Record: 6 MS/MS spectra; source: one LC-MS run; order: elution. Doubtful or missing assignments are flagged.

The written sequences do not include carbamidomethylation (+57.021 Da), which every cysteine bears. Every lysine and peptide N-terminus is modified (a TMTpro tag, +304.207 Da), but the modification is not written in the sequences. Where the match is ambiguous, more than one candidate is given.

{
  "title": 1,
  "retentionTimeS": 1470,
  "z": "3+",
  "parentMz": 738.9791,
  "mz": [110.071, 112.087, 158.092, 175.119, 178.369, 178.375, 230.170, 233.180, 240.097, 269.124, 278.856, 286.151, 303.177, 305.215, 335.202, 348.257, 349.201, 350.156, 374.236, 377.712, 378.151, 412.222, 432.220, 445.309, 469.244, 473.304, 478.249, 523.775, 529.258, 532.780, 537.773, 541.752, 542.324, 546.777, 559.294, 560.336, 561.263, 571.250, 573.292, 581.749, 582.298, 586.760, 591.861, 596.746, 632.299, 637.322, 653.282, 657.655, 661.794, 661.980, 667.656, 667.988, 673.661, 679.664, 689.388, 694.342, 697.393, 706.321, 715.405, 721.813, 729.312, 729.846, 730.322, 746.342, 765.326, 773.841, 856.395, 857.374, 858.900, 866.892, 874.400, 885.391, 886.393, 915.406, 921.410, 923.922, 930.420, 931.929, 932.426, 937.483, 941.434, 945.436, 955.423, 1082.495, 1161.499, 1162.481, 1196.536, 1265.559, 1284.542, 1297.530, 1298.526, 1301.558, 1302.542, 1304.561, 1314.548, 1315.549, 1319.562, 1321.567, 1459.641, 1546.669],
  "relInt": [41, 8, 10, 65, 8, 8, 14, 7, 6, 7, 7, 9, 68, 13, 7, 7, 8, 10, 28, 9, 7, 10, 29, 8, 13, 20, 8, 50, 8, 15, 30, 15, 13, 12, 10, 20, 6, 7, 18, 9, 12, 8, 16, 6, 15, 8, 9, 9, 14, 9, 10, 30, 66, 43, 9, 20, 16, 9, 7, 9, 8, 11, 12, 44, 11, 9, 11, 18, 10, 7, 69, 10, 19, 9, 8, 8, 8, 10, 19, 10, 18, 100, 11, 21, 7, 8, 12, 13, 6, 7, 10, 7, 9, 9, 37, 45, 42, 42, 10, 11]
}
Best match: S(ph)VSHGS(ph)NHAQNAEEQR
How sure: fair, 80%
Not ruled out: SVS(ph)HGS(ph)NHAQNAEEQR (speculative, 20%)
Localization is not certain.
Fragment annotation (top candidate): imm. H = 110.071, imm. R-NH3 = 112.087, y1-NH3 = 158.092, y1 = 175.119, y2-NH3 = 286.151, y2 = 303.177, cleaved tag = 305.215, b4-H3PO4++ = 349.201, b5-H3PO4++ = 377.712, y3 = 432.220, b2-H3PO4 = 473.304, y9++ = 541.752, b3-H3PO4 = 560.336, y4 = 561.263, b8-H3PO4++ = 586.760, y5 = 632.299, y12-H3PO4++ = 661.794, b4-H3PO4 = 697.393, prec-H3PO4+++ = 706.321, y6-NH3 = 729.312, y13-H3PO4++ = 730.322, y6 = 746.342, y14-H3PO4++ = 773.841, y7-H2O = 856.395, y7-NH3 = 857.374, y7 = 874.400, b6-H3PO4 = 921.410, y8 = 945.436, y9 = 1082.495, y10 = 1196.536, y11-H3PO4 = 1265.559, y13-H3PO4 = 1459.641, y14-H3PO4 = 1546.669

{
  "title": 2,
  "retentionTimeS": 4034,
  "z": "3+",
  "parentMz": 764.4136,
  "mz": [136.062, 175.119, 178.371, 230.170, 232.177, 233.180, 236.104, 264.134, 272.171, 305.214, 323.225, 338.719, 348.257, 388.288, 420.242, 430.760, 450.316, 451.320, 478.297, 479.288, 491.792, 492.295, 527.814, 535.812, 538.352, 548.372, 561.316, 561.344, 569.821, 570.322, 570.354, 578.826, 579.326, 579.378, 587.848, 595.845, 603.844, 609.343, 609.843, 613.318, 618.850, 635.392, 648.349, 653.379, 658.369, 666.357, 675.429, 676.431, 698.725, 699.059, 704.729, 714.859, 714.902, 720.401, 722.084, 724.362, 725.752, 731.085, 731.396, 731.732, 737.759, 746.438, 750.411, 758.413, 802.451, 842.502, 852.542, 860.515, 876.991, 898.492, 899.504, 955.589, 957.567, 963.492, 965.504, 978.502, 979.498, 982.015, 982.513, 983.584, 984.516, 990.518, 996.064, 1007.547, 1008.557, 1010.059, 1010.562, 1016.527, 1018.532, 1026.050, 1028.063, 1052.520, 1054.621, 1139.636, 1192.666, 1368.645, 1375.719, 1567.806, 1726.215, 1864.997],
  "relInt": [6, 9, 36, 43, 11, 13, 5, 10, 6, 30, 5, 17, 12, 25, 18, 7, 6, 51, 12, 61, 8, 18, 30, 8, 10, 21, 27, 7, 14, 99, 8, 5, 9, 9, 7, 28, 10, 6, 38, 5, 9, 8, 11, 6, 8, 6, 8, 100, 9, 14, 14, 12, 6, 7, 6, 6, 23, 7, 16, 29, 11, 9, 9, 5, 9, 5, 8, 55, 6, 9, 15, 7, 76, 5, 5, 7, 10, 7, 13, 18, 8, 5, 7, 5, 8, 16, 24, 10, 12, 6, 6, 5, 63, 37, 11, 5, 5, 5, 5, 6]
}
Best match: DKMSS(ph)PPPSPQK
How sure: good, 95%
Not ruled out: n/a
Chemical formula: C79[13C]21H167N18[15N]6O31PS; Monoisotopic mass: 2290.2214 Da; Precursor error: -1.1 ppm; Order not fixed by the main ion series: P8-S9
Fragment annotation: cleaved tag = 305.214, y3++ = 338.719, b1 = 420.242, y5++ = 430.760, y1 = 451.320, y6++ = 479.288, b3++ = 492.295, y7++ = 527.814, b4++ = 535.812, b5-H3PO4++ = 570.322, y2 = 579.378, b6-H3PO4++ = 618.850, y3 = 676.431, y4-NH3 = 746.438, prec-H2O+++ = 758.413, y5-H2O = 842.502, b2 = 852.542, y5 = 860.515, a3 = 955.589, y6 = 957.567, b3 = 983.584, y7 = 1054.621, b5-H3PO4 = 1139.636

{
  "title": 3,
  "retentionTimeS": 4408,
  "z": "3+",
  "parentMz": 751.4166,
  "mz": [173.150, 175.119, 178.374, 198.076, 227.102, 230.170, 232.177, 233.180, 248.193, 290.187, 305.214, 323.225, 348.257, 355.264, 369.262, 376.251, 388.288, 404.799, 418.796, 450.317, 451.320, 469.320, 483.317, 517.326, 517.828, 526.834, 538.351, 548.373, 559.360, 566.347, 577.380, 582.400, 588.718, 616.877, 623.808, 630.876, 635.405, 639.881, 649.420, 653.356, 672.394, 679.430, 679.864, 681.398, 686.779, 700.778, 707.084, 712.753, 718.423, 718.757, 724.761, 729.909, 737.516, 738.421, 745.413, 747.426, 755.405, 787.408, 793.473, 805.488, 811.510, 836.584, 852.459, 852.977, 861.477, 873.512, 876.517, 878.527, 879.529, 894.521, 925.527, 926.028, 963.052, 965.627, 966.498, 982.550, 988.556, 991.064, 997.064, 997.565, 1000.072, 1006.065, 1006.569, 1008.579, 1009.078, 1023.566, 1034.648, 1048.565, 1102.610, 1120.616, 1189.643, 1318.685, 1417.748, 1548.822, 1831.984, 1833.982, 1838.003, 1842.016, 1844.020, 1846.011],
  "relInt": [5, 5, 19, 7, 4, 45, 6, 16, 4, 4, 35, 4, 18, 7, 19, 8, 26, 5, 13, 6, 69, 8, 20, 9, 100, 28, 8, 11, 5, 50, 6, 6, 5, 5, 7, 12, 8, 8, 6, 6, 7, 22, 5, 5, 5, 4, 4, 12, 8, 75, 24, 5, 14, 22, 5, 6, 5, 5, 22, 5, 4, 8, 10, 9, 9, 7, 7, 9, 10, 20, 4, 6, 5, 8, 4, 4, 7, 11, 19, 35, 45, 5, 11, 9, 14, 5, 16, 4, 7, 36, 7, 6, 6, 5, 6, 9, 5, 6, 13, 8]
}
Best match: KVES(ph)PETNIDK
How sure: firm, 99%
Not ruled out: n/a
Chemical formula: C77[13C]21H166N17[15N]6O33P; Monoisotopic mass: 2251.2283 Da; Precursor error: -0.1 ppm; Order not fixed by the main ion series: none
Fragment annotation: PE internal = 227.102, cleaved tag = 305.214, b1++ = 369.262, b2++ = 418.796, y1 = 451.320, b3++ = 483.317, b4-H3PO4++ = 517.828, y2 = 566.347, b6-H3PO4++ = 630.876, y3 = 679.430, b6++ = 679.864, b7-H3PO4++ = 681.398, prec-H3PO4+++ = 718.757, b1 = 737.516, b8-H3PO4++ = 738.421, prec-H2O+++ = 745.413, b8++ = 787.408, y4 = 793.473, b2 = 836.584, y5-H2O = 876.517, y5 = 894.521, b3 = 965.627, y6 = 1023.566, b4-H3PO4 = 1034.648, y7-H2O = 1102.610, y7 = 1120.616, y8-H3PO4 = 1189.643, y9-H3PO4 = 1318.685, y10-H3PO4 = 1417.748

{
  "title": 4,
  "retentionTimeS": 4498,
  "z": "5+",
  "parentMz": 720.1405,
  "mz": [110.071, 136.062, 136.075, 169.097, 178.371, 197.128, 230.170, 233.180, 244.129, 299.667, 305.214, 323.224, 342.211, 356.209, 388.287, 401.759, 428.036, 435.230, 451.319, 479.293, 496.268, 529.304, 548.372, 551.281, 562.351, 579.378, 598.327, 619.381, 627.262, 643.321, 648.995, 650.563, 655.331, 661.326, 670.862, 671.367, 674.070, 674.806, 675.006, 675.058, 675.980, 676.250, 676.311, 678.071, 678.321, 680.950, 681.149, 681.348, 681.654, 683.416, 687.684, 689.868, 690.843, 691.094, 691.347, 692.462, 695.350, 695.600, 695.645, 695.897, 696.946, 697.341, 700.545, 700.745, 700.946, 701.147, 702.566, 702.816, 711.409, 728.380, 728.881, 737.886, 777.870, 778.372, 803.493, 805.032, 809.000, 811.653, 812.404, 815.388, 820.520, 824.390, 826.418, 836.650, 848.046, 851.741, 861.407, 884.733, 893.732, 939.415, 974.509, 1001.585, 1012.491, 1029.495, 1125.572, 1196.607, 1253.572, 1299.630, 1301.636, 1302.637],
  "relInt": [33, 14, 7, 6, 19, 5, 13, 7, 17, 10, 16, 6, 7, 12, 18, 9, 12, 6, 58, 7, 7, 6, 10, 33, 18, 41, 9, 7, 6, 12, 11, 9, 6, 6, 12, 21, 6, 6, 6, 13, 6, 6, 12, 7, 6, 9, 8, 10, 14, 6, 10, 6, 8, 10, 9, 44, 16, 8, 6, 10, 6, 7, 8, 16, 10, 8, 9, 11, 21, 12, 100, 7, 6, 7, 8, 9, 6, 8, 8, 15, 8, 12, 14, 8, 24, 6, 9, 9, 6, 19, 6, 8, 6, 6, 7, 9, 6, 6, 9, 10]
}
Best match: KYQEDS(ph)DPERS(ph)DYEEHQLQK
How sure: fair, 80%
Not ruled out: KYQEDS(ph)DPERSDY(ph)EEHQLQK (speculative, 5%)
Localization is not certain.
Fragment annotation (top candidate): imm. H = 110.071, imm. Y = 136.075, cleaved tag = 305.214, y1 = 451.319, y5++ = 479.293, y2-NH3 = 562.351, y2 = 579.378, b6-H3PO4++ = 671.367, y8-NH3++ = 681.348, y13+++ = 681.654, y8++ = 689.868, y3 = 692.462, prec-H3PO4^5 = 700.545, prec-H3PO4^5 13C = 700.745, prec-H3PO4^5 13C2 = 700.946, prec-H3PO4^5 13C3 = 701.147, b7-H3PO4++ = 728.881, b7++ = 777.870, b7++ 13C = 778.372, y4-NH3 = 803.493, y4 = 820.520

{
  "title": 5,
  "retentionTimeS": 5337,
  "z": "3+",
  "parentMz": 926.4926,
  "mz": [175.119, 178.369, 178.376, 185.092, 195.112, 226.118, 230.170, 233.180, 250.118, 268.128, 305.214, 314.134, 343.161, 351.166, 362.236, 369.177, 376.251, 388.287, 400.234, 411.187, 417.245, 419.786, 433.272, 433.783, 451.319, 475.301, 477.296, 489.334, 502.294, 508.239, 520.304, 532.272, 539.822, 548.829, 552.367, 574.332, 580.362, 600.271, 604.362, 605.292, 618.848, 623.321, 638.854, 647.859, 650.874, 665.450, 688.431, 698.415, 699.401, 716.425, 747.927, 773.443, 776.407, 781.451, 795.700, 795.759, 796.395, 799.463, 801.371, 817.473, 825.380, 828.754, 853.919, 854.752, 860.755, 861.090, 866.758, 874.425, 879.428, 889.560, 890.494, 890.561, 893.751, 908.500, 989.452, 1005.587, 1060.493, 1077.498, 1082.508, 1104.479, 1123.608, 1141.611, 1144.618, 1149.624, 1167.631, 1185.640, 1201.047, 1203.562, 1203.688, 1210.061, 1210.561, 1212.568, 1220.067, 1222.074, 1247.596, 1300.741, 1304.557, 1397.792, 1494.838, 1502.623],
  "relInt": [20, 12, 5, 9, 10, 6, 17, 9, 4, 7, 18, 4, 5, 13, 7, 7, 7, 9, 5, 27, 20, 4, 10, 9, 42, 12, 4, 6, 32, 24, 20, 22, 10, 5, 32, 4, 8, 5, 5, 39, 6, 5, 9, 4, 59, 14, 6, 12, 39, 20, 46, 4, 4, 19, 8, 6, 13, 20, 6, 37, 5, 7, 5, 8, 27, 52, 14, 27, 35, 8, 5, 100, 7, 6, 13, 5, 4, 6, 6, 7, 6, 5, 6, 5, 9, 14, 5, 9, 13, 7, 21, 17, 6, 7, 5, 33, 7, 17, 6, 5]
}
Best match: GAS(ph)PVTPSTTPPPPTDPQLTK
How sure: good, 85%
Not ruled out: GASPVTPS(ph)TTPPPPTDPQLTK (speculative, 5%)
Localization is not certain.
Chemical formula: C108[13C]14H200N25[15N]4O41P; Monoisotopic mass: 2776.4545 Da; Precursor error: +0.5 ppm; Order not fixed by the main ion series: P4-V5, T6-T10, P14-T15, P17-Q18
Fragment annotation (top candidate): cleaved tag = 305.214, PTD internal = 314.134, b1 = 362.236, PPTD internal = 411.187, b2 = 433.272, y1 = 451.319, b3-H3PO4 = 502.294, PPPTD internal = 508.239, y2 = 552.367, b3 = 600.271, PPPPTD internal = 605.292, y9++ = 650.874, y3 = 665.450, b5-H3PO4 = 698.415, y10++ = 699.401, y11++ = 747.927, b5 = 796.395, b6-H3PO4 = 799.463, b6-H2O = 879.428, y5 = 890.561, y6 = 1005.587, b10-H3PO4 = 1185.640, y8 = 1203.688, y9 = 1300.741, y10 = 1397.792, y11 = 1494.838

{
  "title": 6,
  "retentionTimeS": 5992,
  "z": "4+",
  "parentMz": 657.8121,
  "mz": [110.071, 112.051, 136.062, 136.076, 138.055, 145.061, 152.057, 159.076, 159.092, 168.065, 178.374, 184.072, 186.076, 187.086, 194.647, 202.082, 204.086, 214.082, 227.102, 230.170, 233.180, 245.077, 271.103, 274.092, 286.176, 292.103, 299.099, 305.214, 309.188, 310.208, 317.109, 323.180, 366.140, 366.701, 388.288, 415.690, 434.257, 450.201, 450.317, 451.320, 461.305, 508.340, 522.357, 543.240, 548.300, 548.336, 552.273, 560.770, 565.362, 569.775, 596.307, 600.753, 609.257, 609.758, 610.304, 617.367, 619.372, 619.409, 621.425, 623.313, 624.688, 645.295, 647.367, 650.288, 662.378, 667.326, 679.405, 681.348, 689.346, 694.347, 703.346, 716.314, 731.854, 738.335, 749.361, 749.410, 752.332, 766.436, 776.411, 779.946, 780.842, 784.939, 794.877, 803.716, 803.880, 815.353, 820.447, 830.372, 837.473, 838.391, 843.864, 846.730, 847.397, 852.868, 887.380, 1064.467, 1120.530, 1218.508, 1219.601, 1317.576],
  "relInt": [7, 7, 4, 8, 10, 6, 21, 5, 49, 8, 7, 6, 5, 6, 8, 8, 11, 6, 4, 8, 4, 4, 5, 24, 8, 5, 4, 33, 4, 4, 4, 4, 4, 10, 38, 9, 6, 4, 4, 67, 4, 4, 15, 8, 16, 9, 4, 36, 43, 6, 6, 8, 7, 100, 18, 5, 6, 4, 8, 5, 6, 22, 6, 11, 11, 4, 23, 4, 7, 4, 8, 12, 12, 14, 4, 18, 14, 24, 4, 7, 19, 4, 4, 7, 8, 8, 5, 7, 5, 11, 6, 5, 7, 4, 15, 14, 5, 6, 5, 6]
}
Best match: RS(ph)SDSWDVWGSGSASNNK
How sure: good, 85%
Not ruled out: RSS(ph)DSWDVWGSGSASNNK (speculative, 10%)
Localization is not certain.
Chemical formula: C96[13C]14H169N28[15N]4O40P; Monoisotopic mass: 2627.2263 Da; Precursor error: -2.6 ppm; Order not fixed by the main ion series: R1-D4, S5-D7, S11-G12
Fragment annotation (top candidate): GS internal = 145.061, SA internal = 159.076, imm. W = 159.092, SN-H2O internal = 184.072, SN internal = 202.082, cleaved tag = 305.214, b3-H3PO4++ = 309.188, b4-H3PO4++ = 366.701, b4++ = 415.690, b5-H2O++ = 450.201, y1 = 451.320, b6-H2O++ = 543.240, y2-NH3 = 548.336, b7-H3PO4++ = 560.770, y2 = 565.362, b7-H2O++ = 600.753, b7++ = 609.758, b2-H2O = 610.304, b3-H3PO4 = 617.367, b8-H2O++ = 650.288, y3-NH3 = 662.378, y3 = 679.405, b9-H3PO4++ = 703.346, b10-H3PO4++ = 731.854, y4-NH3 = 749.410, b9++ = 752.332, y4 = 766.436, b10++ = 780.842, b12-H3PO4++ = 803.880, b11-H2O++ = 815.353, y5-NH3 = 820.447, b4 = 830.372, y5 = 837.473, b12-H2O++ = 843.864, b13-H3PO4++ = 847.397, b12++ = 852.868, b13-H2O++ = 887.380, b7-H3PO4 = 1120.530, b7 = 1218.508, b8-H3PO4 = 1219.601, b8 = 1317.576

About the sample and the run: Sample origin: Mus musculus. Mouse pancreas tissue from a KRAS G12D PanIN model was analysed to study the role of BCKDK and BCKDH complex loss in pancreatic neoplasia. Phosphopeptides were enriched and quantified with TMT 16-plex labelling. Pancreas ground under liquid nitrogen, lysed with SDC, S-trap tryptic digestion, TMTpro 16-plex labelling, Fe-NTA phosphopeptide enrichment, nanoLC Orbitrap Fusion Lumos with FAIMS, DDA hrMS2. Experimental condition: material: pancreas tissue; extract: phosphopeptide enrichment (Fe-NTA). Proteins were digested with trypsin. MS/MS on Orbitrap Fusion Lumos, fragmentation by HCD.